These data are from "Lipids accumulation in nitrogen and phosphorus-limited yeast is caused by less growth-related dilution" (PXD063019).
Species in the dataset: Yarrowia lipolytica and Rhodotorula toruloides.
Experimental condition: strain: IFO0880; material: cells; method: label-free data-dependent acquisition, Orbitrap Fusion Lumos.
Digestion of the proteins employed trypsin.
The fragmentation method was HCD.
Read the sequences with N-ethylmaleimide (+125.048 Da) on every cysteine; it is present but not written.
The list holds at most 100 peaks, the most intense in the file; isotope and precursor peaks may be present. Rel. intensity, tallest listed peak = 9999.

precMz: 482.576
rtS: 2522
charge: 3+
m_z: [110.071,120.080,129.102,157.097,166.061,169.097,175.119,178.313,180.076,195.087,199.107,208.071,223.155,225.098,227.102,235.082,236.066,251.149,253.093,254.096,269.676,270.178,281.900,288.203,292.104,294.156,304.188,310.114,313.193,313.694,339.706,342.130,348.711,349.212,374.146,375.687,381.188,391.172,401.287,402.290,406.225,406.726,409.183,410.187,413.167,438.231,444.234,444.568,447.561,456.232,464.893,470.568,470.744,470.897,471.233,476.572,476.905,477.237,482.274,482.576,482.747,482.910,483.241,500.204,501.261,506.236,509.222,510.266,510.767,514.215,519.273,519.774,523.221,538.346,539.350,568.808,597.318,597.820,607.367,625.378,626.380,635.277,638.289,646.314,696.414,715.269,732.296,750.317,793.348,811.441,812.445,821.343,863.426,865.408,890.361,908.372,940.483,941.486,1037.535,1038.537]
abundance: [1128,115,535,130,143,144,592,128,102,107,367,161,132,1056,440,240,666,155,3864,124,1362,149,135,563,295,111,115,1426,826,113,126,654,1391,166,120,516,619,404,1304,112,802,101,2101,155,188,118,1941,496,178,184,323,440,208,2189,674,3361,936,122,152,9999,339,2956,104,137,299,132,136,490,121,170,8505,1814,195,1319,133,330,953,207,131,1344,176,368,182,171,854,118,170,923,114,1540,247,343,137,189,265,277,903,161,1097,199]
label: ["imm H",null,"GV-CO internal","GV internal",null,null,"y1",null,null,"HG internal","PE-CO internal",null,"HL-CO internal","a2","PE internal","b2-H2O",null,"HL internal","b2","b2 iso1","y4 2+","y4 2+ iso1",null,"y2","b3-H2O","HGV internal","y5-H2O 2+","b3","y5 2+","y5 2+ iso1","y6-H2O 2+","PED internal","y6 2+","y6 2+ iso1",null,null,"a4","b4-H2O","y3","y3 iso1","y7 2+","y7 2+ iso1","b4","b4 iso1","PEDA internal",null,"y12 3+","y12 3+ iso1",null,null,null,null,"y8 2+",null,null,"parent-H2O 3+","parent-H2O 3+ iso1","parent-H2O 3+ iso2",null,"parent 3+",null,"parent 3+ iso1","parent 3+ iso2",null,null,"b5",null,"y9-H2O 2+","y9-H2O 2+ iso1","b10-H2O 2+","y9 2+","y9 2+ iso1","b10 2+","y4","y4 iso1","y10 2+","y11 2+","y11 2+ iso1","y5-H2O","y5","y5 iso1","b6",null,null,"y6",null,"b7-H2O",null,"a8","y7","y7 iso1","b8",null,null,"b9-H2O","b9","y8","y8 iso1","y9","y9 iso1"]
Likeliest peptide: DHGVPEDASHLLR [99%]
Modifications: none | Formula: C61H96N20O21 | Precursor neutral mass: 1444.706 Da